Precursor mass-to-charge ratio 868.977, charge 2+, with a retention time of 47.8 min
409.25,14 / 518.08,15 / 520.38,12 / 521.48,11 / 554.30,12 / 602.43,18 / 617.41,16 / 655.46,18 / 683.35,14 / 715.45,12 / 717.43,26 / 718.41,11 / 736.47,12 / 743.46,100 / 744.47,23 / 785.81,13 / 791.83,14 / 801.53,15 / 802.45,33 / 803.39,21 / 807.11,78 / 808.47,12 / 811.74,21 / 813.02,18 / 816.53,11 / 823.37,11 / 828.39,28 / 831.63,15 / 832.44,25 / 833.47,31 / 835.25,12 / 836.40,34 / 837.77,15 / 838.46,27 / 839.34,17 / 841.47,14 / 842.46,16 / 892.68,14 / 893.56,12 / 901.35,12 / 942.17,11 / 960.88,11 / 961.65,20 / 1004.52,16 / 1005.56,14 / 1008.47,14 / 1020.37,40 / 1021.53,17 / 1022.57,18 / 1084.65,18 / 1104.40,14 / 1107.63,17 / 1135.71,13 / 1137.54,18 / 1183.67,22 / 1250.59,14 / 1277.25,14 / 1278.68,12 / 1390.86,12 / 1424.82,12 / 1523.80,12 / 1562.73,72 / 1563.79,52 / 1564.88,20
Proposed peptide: [Carbamidomethyl]-RVIQYFASIAAIGDR
Conf.: good, 85%
Alternatives: none of these (speculative, 15%)
Modifications: carbamidomethylation on the N-terminus; Matched intensity: 37%; Bond coverage: 9 of 14; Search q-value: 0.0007; Observed mass: 1735.939 Da; Order not fixed by the main ion series: I3-Q4, F6-A7, A10-I12, G13-D14
Ion assignments: 602.43: y6, 715.45: y7, 802.45: y8, 1020.37: y10, 1183.67: y11, 1424.82: y13, 1523.80: y14, 554.30: b4, 717.43: b5, 1022.57: b8, 1135.71: b9, 1390.86: b12, 1562.73: b14, 409.25: b3-NH3, 1004.52: b8-H2O, 836.40: a6, 1107.63: a9, 718.41: b5 iso1, 803.39: y8 iso1, 1021.53: y10 iso1, 1563.79: b14 iso1

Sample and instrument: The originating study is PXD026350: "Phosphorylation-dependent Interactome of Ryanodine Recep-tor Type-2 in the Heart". The sample was obtained from Mus musculus. Ventricular lysates immunoprecipitated (anti-RyR2, IgG or beads only) on Protein G agarose, SDS-PAGE, lanes cut into 10 slices, in-gel digestion; nanoLC-MS/MS on LTQ Orbitrap Discovery; MaxQuant LFQ and Proteome Discoverer PSM counts. Sample details: material: heart ventricle lysate; treatment: IgG isotype control antibody. Digestion of the proteins employed trypsin. Mass spectrometer: LTQ Orbitrap Discovery. Fragmentation method: CID. Fragments were measured at unit resolution, so match them within 0.5 m/z.